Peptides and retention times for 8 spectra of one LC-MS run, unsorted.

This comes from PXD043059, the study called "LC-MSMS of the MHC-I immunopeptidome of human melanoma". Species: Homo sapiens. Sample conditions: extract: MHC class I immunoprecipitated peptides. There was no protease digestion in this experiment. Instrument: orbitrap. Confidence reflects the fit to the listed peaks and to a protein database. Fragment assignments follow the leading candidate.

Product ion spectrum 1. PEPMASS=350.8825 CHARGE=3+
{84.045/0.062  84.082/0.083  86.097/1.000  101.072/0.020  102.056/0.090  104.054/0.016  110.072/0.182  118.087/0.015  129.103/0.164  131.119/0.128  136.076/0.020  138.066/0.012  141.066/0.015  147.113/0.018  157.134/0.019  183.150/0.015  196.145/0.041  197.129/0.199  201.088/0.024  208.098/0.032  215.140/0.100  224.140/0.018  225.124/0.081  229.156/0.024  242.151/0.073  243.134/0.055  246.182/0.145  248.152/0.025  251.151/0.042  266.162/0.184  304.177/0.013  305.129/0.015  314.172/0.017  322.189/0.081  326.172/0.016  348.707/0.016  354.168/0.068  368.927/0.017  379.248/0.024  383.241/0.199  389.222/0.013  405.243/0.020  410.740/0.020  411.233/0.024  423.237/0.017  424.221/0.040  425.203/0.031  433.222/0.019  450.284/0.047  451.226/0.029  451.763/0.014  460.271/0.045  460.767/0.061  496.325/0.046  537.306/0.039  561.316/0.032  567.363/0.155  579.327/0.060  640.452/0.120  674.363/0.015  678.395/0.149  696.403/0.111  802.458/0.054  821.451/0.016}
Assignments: 118.087 y1 +V, 246.182 y2 +K, 383.241 y3 +H, 496.325 y4 +I, 567.363 y5 +A, 696.403 y6 +E, 348.707 y6²⁺, 242.151 b2 +LQ, 229.156 y2-NH3, 678.395 y6-H2O, 460.271 y8-H2O²⁺, 460.767 y8-NH3²⁺, 224.140 b2-H2O, 225.124 b2-NH3, 537.306 b5-H2O, 201.088 internal EA, 215.140 internal LE-CO, 243.134 internal LE, 251.151 internal IH, 266.162 internal HK, 314.172 internal LEA, 322.189 internal AIH, 379.248 internal IHK, 450.284 internal AIHK, 84.045 imm E-H2O, 84.082 imm K-NH3, 86.097 imm L/I, 101.072 imm Q, 102.056 imm E, 110.072 imm H
Best candidate: LQLEAIHKV - very high
Elution time: 55.2 minutes

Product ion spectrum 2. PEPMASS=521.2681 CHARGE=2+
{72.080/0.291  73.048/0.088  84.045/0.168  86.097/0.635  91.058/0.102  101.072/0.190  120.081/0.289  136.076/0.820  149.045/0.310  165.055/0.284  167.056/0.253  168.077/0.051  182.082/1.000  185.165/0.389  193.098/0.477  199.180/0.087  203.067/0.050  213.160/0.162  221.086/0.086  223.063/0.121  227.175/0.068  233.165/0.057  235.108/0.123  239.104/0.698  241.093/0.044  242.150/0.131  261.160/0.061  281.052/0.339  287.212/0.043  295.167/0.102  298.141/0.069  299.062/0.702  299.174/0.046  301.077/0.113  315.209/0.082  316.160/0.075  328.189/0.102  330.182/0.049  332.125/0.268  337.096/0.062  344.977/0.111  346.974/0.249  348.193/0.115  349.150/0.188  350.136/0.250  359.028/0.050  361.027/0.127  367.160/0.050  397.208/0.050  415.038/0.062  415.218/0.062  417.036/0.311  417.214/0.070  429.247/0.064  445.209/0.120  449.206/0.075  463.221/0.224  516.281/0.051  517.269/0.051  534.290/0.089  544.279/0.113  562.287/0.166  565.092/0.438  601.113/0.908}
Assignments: 182.082 y1 +Y, 239.104 y2 +G, 367.160 y3 +Q, 213.160 b2 +VL, 328.189 b3 +D, 415.218 b4 +S, 562.287 b5 +F, 349.150 y3-H2O, 350.136 y3-NH3, 463.221 y4-NH3, 397.208 b4-H2O, 544.279 b5-H2O, 185.165 a2, 534.290 a5, 203.067 internal DS, 233.165 internal FL-CO, 235.108 internal SF, 242.150 internal LQ, 261.160 internal FL, 299.174 internal LQG, 330.182 internal SFL-H2O, 348.193 internal SFL, 72.080 imm V, 84.045 imm Q-NH3, 86.097 imm L/I, 101.072 imm Q, 120.081 imm F, 136.076 imm Y
Best candidate: VLDSFLQGY - very high
Elution time: 89.6 minutes

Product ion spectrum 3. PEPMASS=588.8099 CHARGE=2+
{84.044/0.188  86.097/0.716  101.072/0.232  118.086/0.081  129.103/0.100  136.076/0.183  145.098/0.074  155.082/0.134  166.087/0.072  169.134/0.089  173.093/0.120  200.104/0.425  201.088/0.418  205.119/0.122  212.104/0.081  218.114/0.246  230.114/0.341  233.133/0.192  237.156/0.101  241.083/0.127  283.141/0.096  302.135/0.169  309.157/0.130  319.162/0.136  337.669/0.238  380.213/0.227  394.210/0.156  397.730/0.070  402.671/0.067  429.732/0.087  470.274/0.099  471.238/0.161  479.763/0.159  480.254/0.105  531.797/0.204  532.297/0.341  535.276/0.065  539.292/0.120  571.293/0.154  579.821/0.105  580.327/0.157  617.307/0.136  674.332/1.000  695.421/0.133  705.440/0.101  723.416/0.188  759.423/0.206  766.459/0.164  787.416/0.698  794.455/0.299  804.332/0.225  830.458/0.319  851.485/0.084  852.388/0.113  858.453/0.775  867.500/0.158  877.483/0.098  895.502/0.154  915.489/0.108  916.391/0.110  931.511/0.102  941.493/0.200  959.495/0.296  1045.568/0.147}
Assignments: 218.114 y2 +QA, 319.162 y3 +T, 470.274 b4, 617.307 b5 +M[Oxidation], 309.157 b5²⁺, 674.332 b6 +G, 337.669 b6²⁺, 787.416 b7 +L, 394.210 b7²⁺, 858.453 b8 +A, 429.732 b8²⁺, 959.495 b9 +T, 480.254 b9²⁺, 200.104 y2-H2O, 201.088 y2-NH3, 302.135 y3-NH3, 723.416 b7-CH4SO, 794.455 b8-CH4SO, 895.502 b9-CH4SO, 941.493 b9-H2O, 535.276 b10-H2O²⁺, 759.423 a7, 830.458 a8, 931.511 a9, 145.098 internal AT-CO, 155.082 internal AT-H2O, 173.093 internal AT, 212.104 internal TQ-H2O, 230.114 internal TQ, 84.044 imm E-H2O, 86.097 imm L/I, 101.072 imm Q
Best candidate: RLAEM[Oxidation]GLATQA - very high
Elution time: 44.7 minutes

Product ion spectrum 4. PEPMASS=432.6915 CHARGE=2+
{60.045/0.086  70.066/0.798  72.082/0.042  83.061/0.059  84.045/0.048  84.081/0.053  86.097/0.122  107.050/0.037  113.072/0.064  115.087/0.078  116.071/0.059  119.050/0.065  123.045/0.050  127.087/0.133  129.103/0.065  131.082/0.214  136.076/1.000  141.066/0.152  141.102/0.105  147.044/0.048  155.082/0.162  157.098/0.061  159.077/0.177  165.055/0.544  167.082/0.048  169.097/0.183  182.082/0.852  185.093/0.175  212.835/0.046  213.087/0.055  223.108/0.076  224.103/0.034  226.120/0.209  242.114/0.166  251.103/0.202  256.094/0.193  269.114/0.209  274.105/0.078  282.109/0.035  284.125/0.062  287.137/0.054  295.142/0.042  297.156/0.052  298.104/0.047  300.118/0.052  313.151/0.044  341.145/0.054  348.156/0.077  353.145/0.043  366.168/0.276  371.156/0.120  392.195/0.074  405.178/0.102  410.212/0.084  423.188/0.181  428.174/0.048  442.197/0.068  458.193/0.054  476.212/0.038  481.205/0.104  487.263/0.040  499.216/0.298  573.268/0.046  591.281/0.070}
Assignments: 182.082 y1 +Y, 269.114 y2 +S, 366.168 y3 +P, 423.188 y4 +G, 591.281 y6 +PA, 159.077 b2 +AS, 274.105 b3 +D, 371.156 b4 +P, 442.197 b5 +A, 499.216 b6 +G, 251.103 y2-H2O, 348.156 y3-H2O, 405.178 y4-H2O, 476.212 y5-H2O, 573.268 y6-H2O, 141.066 b2-H2O, 256.094 b3-H2O, 353.145 b4-H2O, 481.205 b6-H2O, 131.082 a2, 127.087 internal GP-CO, 141.102 internal PA-CO, 155.082 internal GP, 157.098 internal PS-CO, 167.082 internal PS-H2O, 169.097 internal PA, 185.093 internal PS, 213.087 internal DP, 224.103 internal GPS-H2O, 226.120 internal PAG, 242.114 internal GPS, 282.109 internal SDP-H2O, 284.125 internal DPA, 300.118 internal SDP, 313.151 internal AGPS, 341.145 internal DPAG, 60.045 imm S, 70.066 imm P, 136.076 imm Y
Best candidate: ASDPAGPSY - very high
Elution time: 40.1 minutes

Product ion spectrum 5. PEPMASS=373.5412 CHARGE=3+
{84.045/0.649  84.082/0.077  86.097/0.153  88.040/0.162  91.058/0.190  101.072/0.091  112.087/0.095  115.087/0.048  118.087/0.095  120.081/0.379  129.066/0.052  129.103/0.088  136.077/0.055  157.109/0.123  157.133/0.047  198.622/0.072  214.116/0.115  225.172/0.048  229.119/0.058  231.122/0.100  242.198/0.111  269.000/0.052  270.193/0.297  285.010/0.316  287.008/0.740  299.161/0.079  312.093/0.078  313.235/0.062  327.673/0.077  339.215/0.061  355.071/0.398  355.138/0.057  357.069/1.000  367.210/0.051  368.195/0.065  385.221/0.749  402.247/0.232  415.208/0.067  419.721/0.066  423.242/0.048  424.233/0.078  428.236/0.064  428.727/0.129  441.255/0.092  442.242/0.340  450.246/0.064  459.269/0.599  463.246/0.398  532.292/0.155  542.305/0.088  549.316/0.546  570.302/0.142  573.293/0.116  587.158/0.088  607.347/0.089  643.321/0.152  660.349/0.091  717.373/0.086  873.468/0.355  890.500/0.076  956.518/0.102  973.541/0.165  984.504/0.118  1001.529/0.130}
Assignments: 118.087 y1 +V, 402.247 y3 +RQ, 549.316 y4 +F, 270.193 b2 +RL, 385.221 b3 +D, 442.242 b4 +G, 570.302 b5 +Q, 717.373 b6 +F, 873.468 b7 +R, 1001.529 b8 +Q, 229.119 y2-NH3, 532.292 y4-NH3, 660.349 y5-NH3, 367.210 b3-H2O, 368.195 b3-NH3, 424.233 b4-H2O, 428.236 b7-H2O²⁺, 428.727 b7-NH3²⁺, 984.504 b8-NH3, 242.198 a2, 542.305 a5, 973.541 a8, 84.045 imm Q-NH3, 86.097 imm L/I, 88.040 imm D, 101.072 imm Q, 112.087 imm R-NH3, 120.081 imm F
Best candidate: RLDGQFRQV - very high
Elution time: 43.9 minutes

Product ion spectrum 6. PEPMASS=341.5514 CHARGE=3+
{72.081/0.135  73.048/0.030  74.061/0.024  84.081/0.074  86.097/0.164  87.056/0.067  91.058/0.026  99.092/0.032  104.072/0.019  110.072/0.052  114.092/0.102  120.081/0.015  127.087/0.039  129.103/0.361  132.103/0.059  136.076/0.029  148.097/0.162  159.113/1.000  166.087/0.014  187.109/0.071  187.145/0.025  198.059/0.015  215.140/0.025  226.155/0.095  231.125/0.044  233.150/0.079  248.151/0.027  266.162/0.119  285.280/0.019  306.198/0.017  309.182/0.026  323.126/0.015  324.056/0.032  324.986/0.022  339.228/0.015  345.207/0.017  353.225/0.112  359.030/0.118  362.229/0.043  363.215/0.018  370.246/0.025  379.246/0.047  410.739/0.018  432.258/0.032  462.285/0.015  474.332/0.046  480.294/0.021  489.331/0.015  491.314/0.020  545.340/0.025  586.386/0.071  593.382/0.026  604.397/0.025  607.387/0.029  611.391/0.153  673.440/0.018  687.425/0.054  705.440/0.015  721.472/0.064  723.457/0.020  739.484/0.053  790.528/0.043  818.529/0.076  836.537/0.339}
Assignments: 132.103 y1 +L, 233.150 y2 +T, 474.332 y4 +KL, 611.391 y5 +H, 306.198 y5²⁺, 739.484 y6 +K, 370.246 y6²⁺, 836.537 y7 +P, 187.109 b2 +SV, 114.092 y1-H2O, 215.140 y2-H2O, 593.382 y5-H2O, 721.472 y6-H2O, 818.529 y7-H2O, 159.113 a2, 226.155 internal PK, 266.162 internal KH, 363.215 internal PKH, 379.246 internal HKL, 462.285 internal VPKH, 480.294 internal HKLT, 491.314 internal PKHK, 604.397 internal PKHKL, 705.440 internal PKHKLT, 72.081 imm V, 74.061 imm T, 84.081 imm K-NH3, 86.097 imm L/I, 110.072 imm H
Best candidate: SVPKHKLTL - very high
Elution time: 35.8 minutes

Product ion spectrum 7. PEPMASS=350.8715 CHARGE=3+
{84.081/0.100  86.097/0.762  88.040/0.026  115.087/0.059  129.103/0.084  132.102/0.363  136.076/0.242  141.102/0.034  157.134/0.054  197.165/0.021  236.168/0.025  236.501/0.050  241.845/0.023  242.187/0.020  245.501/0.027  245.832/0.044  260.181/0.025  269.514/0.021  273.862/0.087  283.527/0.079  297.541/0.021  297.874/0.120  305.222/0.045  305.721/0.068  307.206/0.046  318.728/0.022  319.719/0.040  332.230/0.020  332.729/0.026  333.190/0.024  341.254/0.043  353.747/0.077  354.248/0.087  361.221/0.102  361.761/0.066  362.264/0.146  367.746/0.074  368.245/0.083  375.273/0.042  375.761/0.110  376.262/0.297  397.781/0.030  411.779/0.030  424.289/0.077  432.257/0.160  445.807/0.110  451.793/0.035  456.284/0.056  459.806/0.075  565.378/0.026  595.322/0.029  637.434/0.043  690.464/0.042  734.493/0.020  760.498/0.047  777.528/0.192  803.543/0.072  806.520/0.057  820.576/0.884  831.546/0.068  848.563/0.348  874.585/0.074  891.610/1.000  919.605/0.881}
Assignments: 361.221 y3 +RSV, 432.257 y4 +A, 595.322 y5 +Y, 242.187 b2 +KL, 341.254 b3 +V, 456.284 b4 +D, 84.081 imm K-NH3, 86.097 imm L/I, 88.040 imm D, 136.076 imm Y
Best candidate: KLVDYARSV - very high
Elution time: 49.0 minutes

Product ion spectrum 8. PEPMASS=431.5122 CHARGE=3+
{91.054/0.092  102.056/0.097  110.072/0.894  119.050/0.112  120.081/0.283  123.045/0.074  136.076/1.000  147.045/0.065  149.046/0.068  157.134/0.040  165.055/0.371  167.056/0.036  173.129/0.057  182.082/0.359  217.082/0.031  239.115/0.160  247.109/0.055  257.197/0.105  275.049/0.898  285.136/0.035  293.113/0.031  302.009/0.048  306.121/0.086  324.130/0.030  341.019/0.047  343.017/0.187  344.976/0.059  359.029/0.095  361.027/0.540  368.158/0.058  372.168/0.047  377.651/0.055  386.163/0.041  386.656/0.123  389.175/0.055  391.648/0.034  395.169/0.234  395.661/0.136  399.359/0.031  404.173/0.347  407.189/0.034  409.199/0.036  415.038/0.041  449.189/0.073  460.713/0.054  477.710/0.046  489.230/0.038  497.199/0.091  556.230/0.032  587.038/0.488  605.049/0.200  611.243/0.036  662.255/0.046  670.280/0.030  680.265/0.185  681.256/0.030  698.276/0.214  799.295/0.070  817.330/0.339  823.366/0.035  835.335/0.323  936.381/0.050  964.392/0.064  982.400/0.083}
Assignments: 182.082 y1 +Y, 239.115 b2 +HT, 368.158 b3 +E, 497.199 b4 +E, 611.243 b5 +N, 698.276 b6 +S, 835.335 b7 +H, 982.400 b8 +F, 556.230 b9²⁺ +E, 293.113 y2-H2O, 680.265 b6-H2O, 681.256 b6-NH3, 817.330 b7-H2O, 964.392 b8-H2O, 670.280 a6, 285.136 internal HF, 372.168 internal SHF, 102.056 imm E, 110.072 imm H, 120.081 imm F, 136.076 imm Y
Best candidate: HTEENSHFEY - very high
Elution time: 38.1 minutes